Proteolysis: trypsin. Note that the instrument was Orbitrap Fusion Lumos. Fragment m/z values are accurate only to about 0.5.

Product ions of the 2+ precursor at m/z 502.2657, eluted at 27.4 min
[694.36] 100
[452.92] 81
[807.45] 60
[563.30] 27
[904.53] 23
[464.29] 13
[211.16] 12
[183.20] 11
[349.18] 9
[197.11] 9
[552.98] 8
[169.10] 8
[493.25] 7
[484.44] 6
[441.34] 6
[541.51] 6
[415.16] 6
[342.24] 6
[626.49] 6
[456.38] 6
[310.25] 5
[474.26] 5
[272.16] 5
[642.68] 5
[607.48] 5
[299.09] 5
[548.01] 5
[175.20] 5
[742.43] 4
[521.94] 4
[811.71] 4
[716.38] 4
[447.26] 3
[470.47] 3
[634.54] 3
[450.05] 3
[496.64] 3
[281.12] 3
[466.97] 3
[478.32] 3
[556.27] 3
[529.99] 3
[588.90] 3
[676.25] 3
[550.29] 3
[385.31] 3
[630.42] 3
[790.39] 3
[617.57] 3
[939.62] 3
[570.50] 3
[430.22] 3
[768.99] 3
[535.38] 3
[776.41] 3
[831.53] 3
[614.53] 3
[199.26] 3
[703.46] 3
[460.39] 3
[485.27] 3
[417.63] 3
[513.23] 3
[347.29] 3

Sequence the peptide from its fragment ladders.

The 2+ precursor at m/z 502.2657 corresponds to a neutral mass of 1002.517 Da.

The y ions, taken from the C-terminus, build up from water plus a proton (19.018):
y1 175.20: +156.18 = R
y3 349.18: +173.98 = maybe S + S
y4 464.29: +115.11 = D
y5 563.30: +99.01 = V
y6 694.36: +131.06 = M
y7 807.45: +113.09 = L/I
y8 904.53: +97.08 = P
From: last y ion; to: whole peptide (MH+); difference: 98.99 = V

b series, N-terminal residue first, counted from a proton (1.007):
b2 197.11: +196.10 = a gap, perhaps P + V
b3 310.25: +113.14 = L/I
b4 441.34: +131.09 = M
b? 742.43: +301.09 = a gap, perhaps D + W
Beyond the last b ion, up to the whole peptide (MH+, less water): 243.08 = a gap, perhaps D + K/Q, or E + N, or G + W, or R + S

Given the precursor mass, the b ion at 742.43 and the y ion at 349.18 break bonds that are 87.08 apart: S
Given the precursor mass, the b ion at 742.43 and the y ion at 175.20 break bonds that are 86.90 apart: S

The matching peptide is VPIMVDSSR; 1002.517 Da is its calculated mass. The steps do not tell L from I, so the letters chosen there are not shown by the ladders.

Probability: 99%
Fragment matches:
175.20: y1
349.18: y3
464.29: y4
563.30: y5
694.36: y6
807.45: y7
904.53: y8
452.92: y8++
197.11: b2
310.25: b3
441.34: b4
742.43: b7
447.26: y4-NH3
790.39: y7-NH3
169.10: a2